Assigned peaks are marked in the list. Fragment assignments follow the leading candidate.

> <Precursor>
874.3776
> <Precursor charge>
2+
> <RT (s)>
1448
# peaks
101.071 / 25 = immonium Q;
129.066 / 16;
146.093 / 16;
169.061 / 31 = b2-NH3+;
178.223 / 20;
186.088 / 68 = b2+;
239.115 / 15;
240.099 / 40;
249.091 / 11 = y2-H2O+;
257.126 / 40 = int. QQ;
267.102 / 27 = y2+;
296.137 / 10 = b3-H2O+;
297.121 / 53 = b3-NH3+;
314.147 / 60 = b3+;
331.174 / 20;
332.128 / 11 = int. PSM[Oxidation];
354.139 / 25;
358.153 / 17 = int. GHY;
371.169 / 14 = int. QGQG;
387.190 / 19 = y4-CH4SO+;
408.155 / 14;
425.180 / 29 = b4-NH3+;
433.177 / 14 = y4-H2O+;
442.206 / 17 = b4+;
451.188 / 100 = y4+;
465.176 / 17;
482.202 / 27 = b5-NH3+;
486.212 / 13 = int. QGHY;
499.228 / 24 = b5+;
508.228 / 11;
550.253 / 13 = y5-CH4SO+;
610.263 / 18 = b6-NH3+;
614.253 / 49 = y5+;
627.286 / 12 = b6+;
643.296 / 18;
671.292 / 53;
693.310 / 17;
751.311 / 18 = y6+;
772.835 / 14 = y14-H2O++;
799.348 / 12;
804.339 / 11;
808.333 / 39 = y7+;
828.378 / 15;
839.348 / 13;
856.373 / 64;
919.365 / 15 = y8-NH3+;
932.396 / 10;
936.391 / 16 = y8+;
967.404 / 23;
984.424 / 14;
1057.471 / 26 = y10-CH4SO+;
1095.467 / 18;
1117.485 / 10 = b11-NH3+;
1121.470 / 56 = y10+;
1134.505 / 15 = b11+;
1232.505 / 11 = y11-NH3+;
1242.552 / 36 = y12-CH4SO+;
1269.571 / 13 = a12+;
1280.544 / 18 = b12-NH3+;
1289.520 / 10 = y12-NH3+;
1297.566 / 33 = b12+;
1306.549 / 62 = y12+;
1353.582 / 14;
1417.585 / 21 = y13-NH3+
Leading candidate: GQQQGQGQQGHYPSM[Oxidation]T (confident)
Modifications: oxidation on M15; Formula: C70H106N24O27S; Monoisotopic mass: 1746.7380 Da; Mass error: +1.5 ppm; Share of listed intensity explained: 70%; Bond coverage: 11 of 15; Observed mass: 1746.741 Da

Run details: Species listed for the study: Hordeum vulgare subsp. vulgare and Komagataella phaffii. The study characterises the cleavage specificity of recombinant barley endoprotease B, secreted by Komagataella phaffii, in four brewing matrices (raw barley, malt, wort and beer). Matrix extracts were incubated in triplicate with the enzyme or with water as a reference. Released peptides were analysed by peptidomics to derive cleavage motifs and gluten peptide hydrolysis. The peptides were analyzed without enzymatic digestion. Acquired on Orbitrap Fusion Lumos with HCD.